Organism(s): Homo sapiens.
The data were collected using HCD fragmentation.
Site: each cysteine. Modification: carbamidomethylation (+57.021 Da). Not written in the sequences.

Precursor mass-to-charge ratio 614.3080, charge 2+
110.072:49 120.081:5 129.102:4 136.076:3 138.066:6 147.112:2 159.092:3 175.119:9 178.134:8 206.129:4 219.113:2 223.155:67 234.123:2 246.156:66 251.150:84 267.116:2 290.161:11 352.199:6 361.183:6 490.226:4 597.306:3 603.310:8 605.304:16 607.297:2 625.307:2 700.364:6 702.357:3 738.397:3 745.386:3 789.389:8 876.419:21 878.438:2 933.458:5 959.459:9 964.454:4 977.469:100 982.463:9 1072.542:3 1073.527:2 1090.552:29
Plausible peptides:
1) HLTSWLEDAR (prob. 0.99)
Modified residues: none | Formula: C54H82N16O17 | Backbone bonds with an ion: 9 of 9 | Organism: Homo sapiens
Peak assignments:
110.072 49 imm H
120.081 5 ?
129.102 4 ?
136.076 3 ?
138.066 6 ?
147.112 2 ?
159.092 3 imm W
175.119 9 y1
178.134 8 ?
206.129 4 ?
219.113 2 ?
223.155 67 a2
234.123 2 ?
246.156 66 y2
251.150 84 b2
267.116 2 ?
290.161 11 ?
352.199 6 b3
361.183 6 y3
490.226 4 y4
597.306 3 ?
603.310 8 y5
605.304 16 p-H2O++
607.297 2 b5-H2O
625.307 2 b5
700.364 6 ?
702.357 3 ?
738.397 3 b6
745.386 3 ?
789.389 8 y6
876.419 21 y7
878.438 2 ?
933.458 5 ?
959.459 9 y8-H2O
964.454 4 b8-H2O
977.469 100 y8
982.463 9 b8
1072.542 3 y9-H2O
1073.527 2 y9-NH3
1090.552 29 y9